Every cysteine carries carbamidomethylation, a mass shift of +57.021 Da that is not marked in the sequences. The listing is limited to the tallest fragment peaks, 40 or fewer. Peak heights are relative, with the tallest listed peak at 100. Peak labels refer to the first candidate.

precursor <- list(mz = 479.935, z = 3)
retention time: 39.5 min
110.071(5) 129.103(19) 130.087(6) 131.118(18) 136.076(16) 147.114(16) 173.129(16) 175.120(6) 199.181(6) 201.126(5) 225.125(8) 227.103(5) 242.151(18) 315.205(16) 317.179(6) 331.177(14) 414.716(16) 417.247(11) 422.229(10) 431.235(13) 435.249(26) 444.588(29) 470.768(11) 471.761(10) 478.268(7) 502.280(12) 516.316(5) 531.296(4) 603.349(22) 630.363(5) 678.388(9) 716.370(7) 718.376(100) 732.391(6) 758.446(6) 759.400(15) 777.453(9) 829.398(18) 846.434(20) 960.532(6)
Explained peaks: 110.071 immonium H, 129.103 y1-H2O, 130.087 y1-NH3, 136.076 immonium Y, 147.114 y1, 201.126 y2-NH3, 315.205 y3, 331.177 b5^2+, 422.229 b7-H2O^2+, 431.235 b7^2+, 435.249 b3, 471.761 b8-H2O^2+, 478.268 y4, 502.280 y9^2+, 678.388 y6, 777.453 y7, 960.532 b8
Possible identities:
1) [Acetyl]-RVHPEVTVYPAK, probability 99%
Chemical formula: C66H104N18O18 | Calculated monoisotopic mass: 1436.7776 Da

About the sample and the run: The biological source of the sample is Homo sapiens. The fragments were produced by HCD.